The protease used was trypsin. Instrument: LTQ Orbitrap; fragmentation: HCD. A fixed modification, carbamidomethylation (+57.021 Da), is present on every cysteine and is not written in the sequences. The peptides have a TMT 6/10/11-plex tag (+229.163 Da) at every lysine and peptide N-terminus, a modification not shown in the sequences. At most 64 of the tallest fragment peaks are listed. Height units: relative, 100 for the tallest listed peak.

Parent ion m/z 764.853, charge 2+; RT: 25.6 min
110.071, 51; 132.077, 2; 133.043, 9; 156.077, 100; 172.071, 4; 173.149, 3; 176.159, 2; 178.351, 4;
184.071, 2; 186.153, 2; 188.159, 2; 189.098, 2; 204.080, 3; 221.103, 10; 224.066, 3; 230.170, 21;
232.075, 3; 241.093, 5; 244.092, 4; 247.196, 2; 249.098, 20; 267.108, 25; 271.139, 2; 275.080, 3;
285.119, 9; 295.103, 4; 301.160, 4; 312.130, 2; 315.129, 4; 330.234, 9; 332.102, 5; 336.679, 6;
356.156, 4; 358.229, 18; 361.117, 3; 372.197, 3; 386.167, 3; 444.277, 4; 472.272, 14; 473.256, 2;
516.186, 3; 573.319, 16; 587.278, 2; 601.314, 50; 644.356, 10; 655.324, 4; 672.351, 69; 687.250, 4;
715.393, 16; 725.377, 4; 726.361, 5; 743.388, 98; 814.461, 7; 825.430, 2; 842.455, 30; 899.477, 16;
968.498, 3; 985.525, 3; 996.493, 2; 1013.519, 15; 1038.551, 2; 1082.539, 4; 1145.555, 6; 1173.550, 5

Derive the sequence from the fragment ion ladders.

The precursor at m/z 764.853, charge 2+, has a neutral mass of 1527.691 Da.

y ions, from the C-terminus, starting at water plus a proton (19.018):
y1 156.077: +137.059 = H
y2 285.119: +129.042 = E
y3 356.156: +71.037 = A
y4 516.186: +160.030 = C(+57.02)
y6 687.250: +171.064 = a gap that fits G + N (order open)
Subtract the last y ion from the whole peptide (MH+): 841.45 = an unread stretch

b ladder, starting at 1.007 for a proton, read from the N-terminus:
b1 358.229: +357.222 = Q with the terminal +229.16
b2 472.272: +114.043 = N
b3 601.314: +129.042 = E
b4 672.351: +71.037 = A
b5 743.388: +71.037 = A
b6 842.455: +99.067 = V
b7 899.477: +57.022 = G
b8 1013.519: +114.042 = N
b9 1173.550: +160.031 = C(+57.02)
Delta (MH+ - H2O - last b): 337.14 = an unread stretch

The peptide assignment is QNEAAVGNCAEH, for which the calculated mass is 1527.694 Da.

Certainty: 99%
Annotated peaks: y1 at 156.077; y2 at 285.119; y3 at 356.156; y4 at 516.186; y6 at 687.250; b1 at 358.229; b2 at 472.272; b3 at 601.314; b4 at 672.351; b5 at 743.388; b6 at 842.455; b7 at 899.477; b8 at 1013.519; b9 at 1173.550; y2-18 at 267.108; b4-17 at 655.324; b5-18 at 725.377; b5-17 at 726.361; b6-17 at 825.430; b8-17 at 996.493; a1 at 330.234; a2 at 444.277; a3 at 573.319; a4 at 644.356; a5 at 715.393; a6 at 814.461; a8 at 985.525; a9 at 1145.555; internal GN at 172.071; internal CA-28 at 204.080; internal CA at 232.075; internal NE at 244.092; internal VGN at 271.139; internal NC at 275.080; internal NEA at 315.129; internal GNC at 332.102; internal CAE at 361.117; internal NEAA at 386.167; immonium H at 110.071; immonium C(cam) at 133.043; cleaved tag at 230.170